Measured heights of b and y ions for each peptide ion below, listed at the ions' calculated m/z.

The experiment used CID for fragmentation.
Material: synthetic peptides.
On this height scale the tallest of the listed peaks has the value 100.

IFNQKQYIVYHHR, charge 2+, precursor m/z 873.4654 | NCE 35
261.160[2] (b(2))
312.178[15] (y(2))
375.203[7] (b(3))
449.237[33] (y(3))
503.261[12] (b(4))
612.300[98] (y(4))
622.338[3] (y(9)++)
631.356[7] (b(5))
649.351[2] (b(10)++)
686.368[5] (y(10)++)
711.369[80] (y(5))
717.880[3] (b(11)++)
743.389[40] (y(11)++)
759.415[30] (b(6))
786.410[5] (b(12)++)
816.923[22] (y(12)++)
824.453[43] (y(6))
922.478[18] (b(7))
987.516[82] (y(7))
1035.562[18] (b(8))
1115.574[100] (y(8))
1134.631[32] (b(9))
1243.669[32] (y(9))
1297.694[18] (b(10))
1371.728[3] (y(10))
1434.753[27] (b(11))
1485.771[5] (y(11))
1571.812[20] (b(12))

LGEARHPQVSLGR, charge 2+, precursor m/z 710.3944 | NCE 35
300.155[1] (b(3))
345.224[3] (y(3))
371.193[3] (b(4))
432.257[7] (y(4))
445.236[4] (b(8)++)
447.251[3] (y(8)++)
494.770[3] (b(9)++)
525.302[3] (y(9)++)
527.294[19] (b(5))
531.325[3] (y(5))
538.286[4] (b(10)++)
560.820[100] (y(10)++)
594.828[2] (b(11)++)
623.339[4] (b(12)++)
625.342[4] (y(11)++)
653.852[3] (y(12)++)
659.383[4] (y(6))
664.353[14] (b(6))
756.436[43] (y(7))
761.405[1] (b(7))
889.464[5] (b(8))
893.495[43] (y(8))
988.532[5] (b(9))
1075.564[2] (b(10))
1245.670[7] (b(12))

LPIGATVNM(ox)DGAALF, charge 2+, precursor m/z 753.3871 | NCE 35
279.170[15] (y(2))
452.287[3] (b(5))
553.334[3] (b(6))
652.403[18] (b(7))
740.328[6] (y(7))
854.371[15] (y(8))
913.481[3] (b(9))
1028.508[6] (b(10))
1054.487[3] (y(10))
1156.567[15] (b(12))
1182.546[3] (y(12))
1227.604[100] (b(13))

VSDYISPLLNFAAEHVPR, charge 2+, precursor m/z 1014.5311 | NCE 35
302.135[1] (b(3))
371.240[7] (y(3))
465.198[5] (b(4))
508.299[17] (y(4))
577.309[2] (y(10)++)
578.282[6] (b(5))
637.342[15] (y(5))
665.314[5] (b(6))
682.378[17] (y(12)++)
708.379[17] (y(6))
725.894[41] (y(13)++)
762.367[5] (b(7))
779.416[22] (y(7))
782.436[11] (y(14)++)
829.415[2] (b(15)++)
863.967[24] (y(15)++)
875.451[9] (b(8))
878.949[8] (b(16)++)
921.481[16] (y(16)++)
926.484[28] (y(8))
927.475[13] (b(17)++)
964.997[15] (y(17)++)
988.535[20] (b(9))
1040.527[45] (y(9))
1102.578[5] (b(10))
1153.611[22] (y(10))
1249.646[8] (b(11))
1266.695[9] (y(11))
1320.683[3] (b(12))
1363.748[100] (y(12))
1391.721[4] (b(13))
1450.780[69] (y(13))
1520.763[4] (b(14))
1563.864[9] (y(14))
1657.822[12] (b(15))
1756.891[29] (b(16))
1853.943[2] (b(17))

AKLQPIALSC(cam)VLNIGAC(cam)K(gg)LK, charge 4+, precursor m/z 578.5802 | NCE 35
200.139[2] (b(2))
260.197[2] (y(2))
269.671[3] (b(5)++)
313.223[2] (b(3))
326.213[16] (b(6)++)
331.686[3] (y(4)++)
361.732[10] (b(7)++)
367.205[4] (y(5)++)
395.716[6] (y(6)++)
410.573[2] (y(10)+++)
418.274[15] (b(8)++)
441.282[9] (b(4))
452.258[5] (y(7)++)
461.790[11] (b(9)++)
463.916[8] (y(11)+++)
492.927[30] (y(12)+++)
502.335[4] (y(3))
509.279[7] (y(8)++)
530.622[28] (y(13)+++)
538.335[7] (b(5))
541.805[8] (b(10)++)
554.301[13] (y(14)+++)
565.821[20] (y(9)++)
591.339[5] (b(11)++)
591.995[5] (y(15)+++)
615.355[21] (y(10)++)
624.346[26] (y(16)+++)
647.881[4] (b(12)++)
651.419[8] (b(6))
662.365[7] (y(4))
667.032[2] (y(17)+++)
684.708[3] (b(18)+++)
695.371[51] (y(11)++)
704.903[7] (b(13)++)
722.456[16] (b(7))
733.403[5] (y(5))
738.887[93] (y(12)++)
747.425[5] (y(19)+++)
761.445[6] (b(14)++)
790.424[10] (y(6))
795.429[37] (y(13)++)
825.474[2] (b(16)++)
830.947[100] (y(14)++)
835.540[7] (b(8))
887.489[1] (y(15)++)
922.572[2] (b(9))

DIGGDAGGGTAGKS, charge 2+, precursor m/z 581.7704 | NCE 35
229.118[15] (b(2))
234.145[4] (y(2))
286.140[3] (b(3))
289.151[3] (y(7)++)
291.166[9] (y(3))
343.161[3] (b(4))
362.203[7] (y(4))
410.693[1] (y(10)++)
439.204[3] (y(11)++)
458.188[19] (b(5))
467.715[40] (y(12)++)
520.273[34] (y(6))
524.257[19] (y(13)++)
529.225[100] (b(6))
634.315[28] (y(8))
643.268[7] (b(8))
700.290[9] (b(9))
705.353[15] (y(9))
801.337[9] (b(10))
820.380[6] (y(10))
872.374[18] (b(11))
877.401[16] (y(11))
929.396[19] (b(12))
934.422[85] (y(12))

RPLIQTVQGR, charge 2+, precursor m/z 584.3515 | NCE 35
360.199[36] (y(3))
459.267[4] (y(4))
480.329[8] (b(4))
497.296[8] (b(9)++)
506.301[20] (y(9)++)
560.315[16] (y(5))
608.388[16] (b(5))
688.374[12] (y(6))
709.436[12] (b(6))
801.458[16] (y(7))
808.504[84] (b(7))
914.542[12] (y(8))
936.562[24] (b(8))
993.584[20] (b(9))
1011.595[100] (y(9))

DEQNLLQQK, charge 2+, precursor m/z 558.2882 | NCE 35
245.077[15] (b(2))
258.661[12] (y(4)++)
275.171[24] (y(2))
373.135[13] (b(3))
403.230[83] (y(3))
436.253[50] (y(7)++)
487.178[15] (b(4))
500.775[4] (y(8)++)
516.314[100] (y(4))
600.262[70] (b(5))
629.398[24] (y(5))
713.346[73] (b(6))
743.441[51] (y(6))
841.405[22] (b(7))
871.500[25] (y(7))
969.464[17] (b(8))

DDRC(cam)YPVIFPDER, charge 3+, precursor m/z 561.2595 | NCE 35
175.119[5] (y(1))
231.061[1] (b(2))
258.624[12] (y(4)++)
274.100[1] (b(4)++)
304.162[11] (y(2))
332.158[32] (y(5)++)
355.632[3] (b(5)++)
387.162[4] (b(3))
388.701[23] (y(6)++)
404.158[24] (b(6)++)
419.188[7] (y(3))
438.235[2] (y(7)++)
453.692[99] (b(7)++)
486.761[20] (y(8)++)
510.234[79] (b(8)++)
516.241[100] (y(4))
547.193[9] (b(4))
583.769[84] (b(9)++)
632.295[4] (b(10)++)
648.308[2] (y(10)++)
663.310[86] (y(5))
689.808[3] (b(11)++)
710.256[15] (b(5))
726.359[2] (y(11)++)
754.330[3] (b(12)++)
776.394[71] (y(6))
783.872[3] (y(12)++)
807.309[1] (b(6))
875.462[6] (y(7))
906.377[30] (b(7))
972.515[2] (y(8))
1019.461[16] (b(8))
1166.530[5] (b(9))

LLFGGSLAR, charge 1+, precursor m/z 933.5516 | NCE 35
359.240[39] (y(3))
374.244[25] (b(3))
431.265[9] (b(4))
446.272[32] (y(4))
488.287[54] (b(5))
503.294[32] (y(5))
560.315[77] (y(6))
575.319[59] (b(6))
688.403[59] (b(7))
707.383[100] (y(7))
759.440[50] (b(8))
820.468[50] (y(8))

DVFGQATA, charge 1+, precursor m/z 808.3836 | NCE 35
362.171[4] (b(3))
390.198[3] (y(4))
419.193[3] (b(4))
447.220[7] (y(5))
547.251[23] (b(5))
594.288[42] (y(6))
618.288[98] (b(6))
693.357[2] (y(7))
719.336[100] (b(7))

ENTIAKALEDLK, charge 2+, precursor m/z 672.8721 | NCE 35
244.093[6] (b(2))
260.197[64] (y(2))
329.182[2] (b(6)++)
345.140[9] (b(3))
375.224[18] (y(3))
421.243[2] (b(8)++)
444.263[2] (y(8)++)
458.225[4] (b(4))
500.806[1] (y(9)++)
504.266[11] (y(4))
529.262[8] (b(5))
543.277[5] (b(10)++)
551.329[17] (y(10)++)
599.819[9] (b(11)++)
608.351[30] (y(11)++)
617.350[19] (y(5))
657.357[7] (b(6))
688.388[39] (y(6))
728.394[8] (b(7))
816.483[36] (y(7))
841.478[8] (b(8))
887.520[73] (y(8))
970.520[19] (b(9))
1000.604[17] (y(9))
1085.547[100] (b(10))
1101.651[8] (y(10))
1198.631[15] (b(11))
1215.694[2] (y(11))

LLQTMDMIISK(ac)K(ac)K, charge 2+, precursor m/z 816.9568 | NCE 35
317.218[11] (y(2))
355.234[9] (b(3))
456.282[9] (b(4))
466.286[3] (y(7)++)
487.324[29] (y(3))
523.799[5] (y(8)++)
574.356[100] (y(4))
587.322[13] (b(5))
589.320[8] (y(9)++)
639.843[6] (y(10)++)
658.851[13] (b(11)++)
687.440[51] (y(5))
702.349[20] (b(6))
703.873[44] (y(11)++)
743.904[24] (b(12)++)
760.415[28] (y(12)++)
800.524[85] (y(6))
833.390[10] (b(7))
931.565[21] (y(7))
946.474[33] (b(8))
1046.591[51] (y(8))
1059.558[52] (b(9))
1146.590[17] (b(10))
1177.632[10] (y(9))
1278.680[30] (y(10))
1316.695[7] (b(11))
1406.738[2] (y(11))
1486.801[30] (b(12))

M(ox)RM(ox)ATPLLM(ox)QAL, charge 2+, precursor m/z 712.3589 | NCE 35
331.198[2] (y(3))
473.746[2] (b(8)++)
478.233[10] (y(4))
522.216[5] (b(4))
547.264[6] (b(9)++)
591.317[7] (y(5))
611.293[24] (b(10)++)
623.264[46] (b(5))
646.812[100] (b(11)++)
704.401[14] (y(6))
801.454[43] (y(7))
833.401[14] (b(7))
902.502[6] (y(8))
946.485[19] (b(8))
1093.520[10] (b(9))
1120.574[1] (y(10))